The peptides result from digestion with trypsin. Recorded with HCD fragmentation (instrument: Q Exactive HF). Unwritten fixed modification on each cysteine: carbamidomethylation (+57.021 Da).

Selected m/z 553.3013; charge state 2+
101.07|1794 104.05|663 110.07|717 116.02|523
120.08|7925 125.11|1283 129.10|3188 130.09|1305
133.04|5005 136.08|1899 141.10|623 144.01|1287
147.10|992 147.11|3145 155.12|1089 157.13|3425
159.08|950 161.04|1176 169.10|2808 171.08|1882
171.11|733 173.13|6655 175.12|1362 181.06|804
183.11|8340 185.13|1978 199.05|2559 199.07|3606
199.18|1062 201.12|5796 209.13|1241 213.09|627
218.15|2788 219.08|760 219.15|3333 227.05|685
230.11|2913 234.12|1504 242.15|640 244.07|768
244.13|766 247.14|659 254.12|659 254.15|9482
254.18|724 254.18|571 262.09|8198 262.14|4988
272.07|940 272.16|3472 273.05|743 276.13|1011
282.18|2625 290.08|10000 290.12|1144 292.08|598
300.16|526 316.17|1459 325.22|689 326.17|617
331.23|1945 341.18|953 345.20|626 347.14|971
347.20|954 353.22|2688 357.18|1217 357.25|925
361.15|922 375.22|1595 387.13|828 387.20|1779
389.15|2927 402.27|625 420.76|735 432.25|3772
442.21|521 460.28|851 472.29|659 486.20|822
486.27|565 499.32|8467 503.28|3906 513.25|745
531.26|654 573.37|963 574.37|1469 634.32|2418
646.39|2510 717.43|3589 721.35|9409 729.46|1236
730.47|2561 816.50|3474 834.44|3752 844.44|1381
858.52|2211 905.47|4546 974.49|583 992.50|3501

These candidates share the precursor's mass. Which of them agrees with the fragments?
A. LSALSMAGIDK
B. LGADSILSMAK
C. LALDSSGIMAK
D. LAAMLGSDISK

Candidate A.

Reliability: confident, 99%
Interpreted peaks: b3-H2O+ 254.15, y7+ 721.35, b2-H2O+ 183.11, a2+ 173.13, b2+ 201.12, y2+ 262.14, y9+ 905.47, y5+ 503.28, y4+ 432.25, y8+ 834.44, y10+ 992.50, b3+ 272.16, y1-H2O+ 129.10, y1+ 147.11, y6+ 634.32, y3+ 375.22, y1-NH3+ 130.09, internal AGID 357.18, internal SMA 290.12, internal SMAG 347.14, y2-H2O+ 244.13, imm. M 104.05, internal AGI 242.15, y10-H2O+ 974.49